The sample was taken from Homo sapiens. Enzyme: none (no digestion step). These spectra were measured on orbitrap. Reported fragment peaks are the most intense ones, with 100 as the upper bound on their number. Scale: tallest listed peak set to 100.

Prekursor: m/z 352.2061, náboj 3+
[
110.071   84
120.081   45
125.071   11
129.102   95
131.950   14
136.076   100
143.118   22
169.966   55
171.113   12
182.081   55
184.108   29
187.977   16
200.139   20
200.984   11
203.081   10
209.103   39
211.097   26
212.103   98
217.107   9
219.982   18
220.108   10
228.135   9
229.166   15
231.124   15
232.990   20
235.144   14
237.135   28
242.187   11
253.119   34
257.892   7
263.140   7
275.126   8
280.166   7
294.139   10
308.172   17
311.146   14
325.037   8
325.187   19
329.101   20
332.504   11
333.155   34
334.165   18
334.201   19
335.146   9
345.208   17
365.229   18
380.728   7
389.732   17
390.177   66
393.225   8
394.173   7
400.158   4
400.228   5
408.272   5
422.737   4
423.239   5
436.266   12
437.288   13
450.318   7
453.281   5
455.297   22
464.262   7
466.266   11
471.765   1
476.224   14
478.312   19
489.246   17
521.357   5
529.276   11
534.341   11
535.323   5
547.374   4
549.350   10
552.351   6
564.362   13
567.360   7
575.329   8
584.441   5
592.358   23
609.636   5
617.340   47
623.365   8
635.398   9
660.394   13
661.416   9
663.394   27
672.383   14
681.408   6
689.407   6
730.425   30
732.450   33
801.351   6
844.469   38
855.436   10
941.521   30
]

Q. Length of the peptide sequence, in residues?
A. Number of residues: 9.

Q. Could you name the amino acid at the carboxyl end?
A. Y (tyrosine).

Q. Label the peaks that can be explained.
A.
- imm. H, 110.071
- imm. Y, 136.076
- y1, 182.081
- y2, 253.119
- internal-VHA, 308.172
- b3, 325.187
- internal-KVH, 365.229
- y3, 390.177
- y7++, 422.737
- internal-KVHA, 436.266
- internal-PNIK, 453.281
- internal-NIKV, 455.297
- internal-IKVH, 478.312
- y4, 489.246
- internal-PNIKV, 552.351
- y5, 617.340
- internal-PNIKVH, 689.407
- y6, 730.425
- y7, 844.469
- y8, 941.521

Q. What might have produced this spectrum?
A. LPNIKVHAY, probability 99%